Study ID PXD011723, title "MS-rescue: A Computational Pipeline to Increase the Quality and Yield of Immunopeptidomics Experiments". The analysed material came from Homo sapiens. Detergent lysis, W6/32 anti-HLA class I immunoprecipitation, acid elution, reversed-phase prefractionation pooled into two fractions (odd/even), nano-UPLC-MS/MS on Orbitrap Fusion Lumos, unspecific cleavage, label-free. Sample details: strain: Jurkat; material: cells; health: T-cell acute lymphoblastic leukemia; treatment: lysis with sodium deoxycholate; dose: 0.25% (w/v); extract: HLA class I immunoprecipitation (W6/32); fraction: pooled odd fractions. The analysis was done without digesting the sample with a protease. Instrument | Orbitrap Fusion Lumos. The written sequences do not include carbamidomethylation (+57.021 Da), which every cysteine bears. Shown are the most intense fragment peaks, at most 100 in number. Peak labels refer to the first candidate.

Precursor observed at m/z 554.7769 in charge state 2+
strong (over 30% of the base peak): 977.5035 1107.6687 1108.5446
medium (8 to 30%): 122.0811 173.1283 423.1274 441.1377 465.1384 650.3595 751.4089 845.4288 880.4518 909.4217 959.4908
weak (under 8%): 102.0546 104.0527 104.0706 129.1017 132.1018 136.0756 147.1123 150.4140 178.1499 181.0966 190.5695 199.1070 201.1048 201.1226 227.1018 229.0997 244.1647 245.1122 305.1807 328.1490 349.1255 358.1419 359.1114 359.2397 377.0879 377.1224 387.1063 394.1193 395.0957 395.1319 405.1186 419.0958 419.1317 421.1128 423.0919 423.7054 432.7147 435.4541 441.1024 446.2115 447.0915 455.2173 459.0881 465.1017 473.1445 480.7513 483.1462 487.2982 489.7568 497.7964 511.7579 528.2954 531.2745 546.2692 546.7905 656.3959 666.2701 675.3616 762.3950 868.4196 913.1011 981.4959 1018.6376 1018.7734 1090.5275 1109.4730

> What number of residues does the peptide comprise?
Residue count: 9.

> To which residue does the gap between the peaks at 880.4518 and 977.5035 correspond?
For a gap of 97.0517, the match is proline (P), with residue mass 97.0528.

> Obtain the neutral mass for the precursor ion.
The calculation (m/z − 1.00728) × 2 returns 1107.539 Da.

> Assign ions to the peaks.
132.1018 [y1], 359.2397 [y3], 487.2982 [y4], 650.3595 [y5], 751.4089 [y6], 880.4518 [y7], 977.5035 [y8], 229.0997 [b2], 358.1419 [b3], 959.4908 [y8-H2O], 201.1048 [a2], 1108.5446 [p], 328.1490 [PET internal], 102.0546 [immonium E], 104.0527 [immonium M], 136.0756 [immonium Y]

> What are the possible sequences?
1. MPETYQARL 0.99
Another precursor seems to contribute: SIM[Oxidation]SFFHPK/2 at m/z 555.28, with 147.1123 [y1], 201.1226 [b2], 244.1647 [y2], 528.2954 [y4], 675.3616 [y5], 762.3950 [y6], 909.4217 [y7]